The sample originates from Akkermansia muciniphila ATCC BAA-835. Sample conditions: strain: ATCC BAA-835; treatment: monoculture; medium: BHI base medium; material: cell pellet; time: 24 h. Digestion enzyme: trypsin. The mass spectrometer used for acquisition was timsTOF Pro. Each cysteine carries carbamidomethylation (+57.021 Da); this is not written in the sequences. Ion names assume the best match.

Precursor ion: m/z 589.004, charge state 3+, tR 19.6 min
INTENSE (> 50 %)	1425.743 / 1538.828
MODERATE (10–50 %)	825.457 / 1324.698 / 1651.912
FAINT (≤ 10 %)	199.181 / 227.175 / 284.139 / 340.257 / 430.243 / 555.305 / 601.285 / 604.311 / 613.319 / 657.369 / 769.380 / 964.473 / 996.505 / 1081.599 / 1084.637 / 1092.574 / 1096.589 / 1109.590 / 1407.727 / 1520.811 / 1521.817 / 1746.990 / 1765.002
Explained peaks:
430.243: y3
657.369: y5
825.457: y7
1096.589: y9
613.319: y10²⁺
1324.698: y11
1425.743: y12
1538.828: y13
1651.912: y14
227.175: b2
340.257: b3
604.311: y10-H2O²⁺
1407.727: y12-H2O
1520.811: y13-H2O
199.181: a2
1765.002: precursor
284.139: int. PW
1521.817: y13-H2O iso1
Leading candidate: ILITVERDPANLPWK, probability 0.99
Modifications: none
Elemental formula: C82H133N21O22
Calculated mass: 1763.9934 Da
Bond coverage: 9 of 14
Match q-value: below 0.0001
Protein: Glyceraldehyde-3-phosphate dehydrogenase (Amuc_1417, B2UKW7)
Measured neutral mass: 1763.990 Da
Residues whose order the peaks leave open: R7-D8, P9-A10, N11-L12, P13-K15